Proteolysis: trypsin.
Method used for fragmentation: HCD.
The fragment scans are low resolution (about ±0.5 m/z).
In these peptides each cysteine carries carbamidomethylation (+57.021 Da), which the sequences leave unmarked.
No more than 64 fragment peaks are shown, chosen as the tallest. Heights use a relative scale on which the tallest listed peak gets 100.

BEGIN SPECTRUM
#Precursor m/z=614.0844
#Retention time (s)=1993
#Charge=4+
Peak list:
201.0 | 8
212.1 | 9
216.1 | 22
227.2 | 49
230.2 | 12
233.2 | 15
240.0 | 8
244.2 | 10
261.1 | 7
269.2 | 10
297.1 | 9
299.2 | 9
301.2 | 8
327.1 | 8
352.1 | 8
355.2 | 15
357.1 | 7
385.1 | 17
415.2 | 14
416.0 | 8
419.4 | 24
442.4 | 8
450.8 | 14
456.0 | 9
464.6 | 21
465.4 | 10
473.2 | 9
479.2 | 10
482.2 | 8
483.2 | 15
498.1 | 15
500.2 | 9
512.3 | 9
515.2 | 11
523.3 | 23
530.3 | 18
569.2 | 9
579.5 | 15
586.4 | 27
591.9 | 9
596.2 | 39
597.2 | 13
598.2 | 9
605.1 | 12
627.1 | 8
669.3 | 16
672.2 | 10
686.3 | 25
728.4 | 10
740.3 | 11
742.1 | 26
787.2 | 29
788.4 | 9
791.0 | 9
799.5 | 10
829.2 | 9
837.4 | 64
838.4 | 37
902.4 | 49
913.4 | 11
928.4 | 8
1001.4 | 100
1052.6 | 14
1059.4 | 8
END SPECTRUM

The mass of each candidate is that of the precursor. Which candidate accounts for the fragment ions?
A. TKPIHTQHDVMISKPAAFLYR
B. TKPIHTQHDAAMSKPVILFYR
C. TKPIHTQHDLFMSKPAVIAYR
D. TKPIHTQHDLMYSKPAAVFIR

A fits best.

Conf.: high
Annotation: [(837.4, "y7"), (838.4, "y7 13C"), (419.4, "y7²⁺"), (669.3, "y5"), (579.5, "b10²⁺"), (1052.6, "y9"), (230.2, "b2"), (740.3, "y6"), (672.2, "y17³⁺"), (299.2, "a3"), (212.1, "b2-H2O"), (928.4, "b17²⁺"), (327.1, "b3")]